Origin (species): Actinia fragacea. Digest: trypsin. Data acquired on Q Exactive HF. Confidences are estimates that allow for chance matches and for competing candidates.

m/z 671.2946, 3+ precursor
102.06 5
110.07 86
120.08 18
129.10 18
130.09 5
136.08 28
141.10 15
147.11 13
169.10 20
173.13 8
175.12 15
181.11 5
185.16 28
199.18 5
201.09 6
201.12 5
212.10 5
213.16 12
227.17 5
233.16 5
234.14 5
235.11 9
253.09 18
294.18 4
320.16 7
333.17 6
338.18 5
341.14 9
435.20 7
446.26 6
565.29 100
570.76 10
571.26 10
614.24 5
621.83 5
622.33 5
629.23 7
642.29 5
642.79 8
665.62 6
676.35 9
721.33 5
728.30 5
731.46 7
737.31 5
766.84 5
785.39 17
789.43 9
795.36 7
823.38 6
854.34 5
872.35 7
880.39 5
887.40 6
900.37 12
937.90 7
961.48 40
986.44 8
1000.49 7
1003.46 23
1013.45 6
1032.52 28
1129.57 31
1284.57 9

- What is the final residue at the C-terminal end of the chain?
  R, arginine.

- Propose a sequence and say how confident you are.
  HDDGFGVGSHW[+31.9898]SNFVYR
Estimated confidence: 0.90

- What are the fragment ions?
  175.12 is y(1) | 338.18 is y(2) | 785.39 is y(6) | 1003.46 is y(7) | 570.76 is y(8) 2+ | 1284.57 is y(10) | 642.79 is y(10) 2+ | 880.39 is y(15) 2+ | 937.90 is y(16) 2+ | 253.09 is b(2) | 629.23 is b(6) | 728.30 is b(7) | 872.35 is b(9) | 614.24 is b(11) 2+ | 986.44 is y(7)-NH3 | 854.34 is b(9)-H2O | 665.62 is precursor-NH3 3+ | 110.07 is immonium H | 120.08 is immonium F | 136.08 is immonium Y | 571.26 is y(8) 2+ isotope